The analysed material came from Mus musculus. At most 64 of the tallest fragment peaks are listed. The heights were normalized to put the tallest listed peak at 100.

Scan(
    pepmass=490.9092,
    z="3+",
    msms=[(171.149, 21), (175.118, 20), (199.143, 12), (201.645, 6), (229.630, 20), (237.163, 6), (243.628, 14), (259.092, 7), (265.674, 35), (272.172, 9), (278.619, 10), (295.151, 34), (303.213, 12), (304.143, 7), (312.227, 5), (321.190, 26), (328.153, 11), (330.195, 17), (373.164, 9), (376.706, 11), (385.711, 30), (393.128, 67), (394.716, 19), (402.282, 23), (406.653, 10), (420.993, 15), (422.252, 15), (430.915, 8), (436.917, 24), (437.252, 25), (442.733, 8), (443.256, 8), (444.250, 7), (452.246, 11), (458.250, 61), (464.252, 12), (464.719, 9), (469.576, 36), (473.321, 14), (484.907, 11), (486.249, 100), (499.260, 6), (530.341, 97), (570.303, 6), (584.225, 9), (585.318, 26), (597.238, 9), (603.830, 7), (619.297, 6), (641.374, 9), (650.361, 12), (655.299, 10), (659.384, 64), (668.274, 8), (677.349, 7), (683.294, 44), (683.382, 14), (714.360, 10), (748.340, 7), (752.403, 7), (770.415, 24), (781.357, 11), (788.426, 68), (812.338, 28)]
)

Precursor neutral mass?
From (m/z − 1.00728) × 3 we get 1469.706 Da.

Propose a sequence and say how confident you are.
RM[Oxidation]S[Phospho]LVEEGAVKR
Match confidence: 0.99
Other possibilities: none found

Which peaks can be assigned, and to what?
175.118 = y1, 201.645 = y3++, 237.163 = y4++, 243.628 = b4-H3PO4++, 259.092 = int. EE, 265.674 = y5++, 303.213 = y2, 304.143 = b2, 321.190 = y6-H2O++, 330.195 = y6++, 373.164 = b3-H3PO4, 385.711 = y7-H2O++, 394.716 = y7++, 402.282 = y3, 444.250 = y8++, 458.250 = parent-H3PO4+++, 469.576 = parent-CH4SO+++, 473.321 = y4, 484.907 = parent-H2O+++, 486.249 = b4-H3PO4, 530.341 = y5, 584.225 = b4, 585.318 = b5-H3PO4, 619.297 = b5-CH4SO, 641.374 = y6-H2O, 655.299 = a5, 659.384 = y6, 683.294 = b5, 714.360 = b6-H3PO4, 748.340 = b6-CH4SO, 770.415 = y7-H2O, 788.426 = y7, 812.338 = b6

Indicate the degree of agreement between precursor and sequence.
Calculated m/z: 490.9093; error: -0.3 ppm.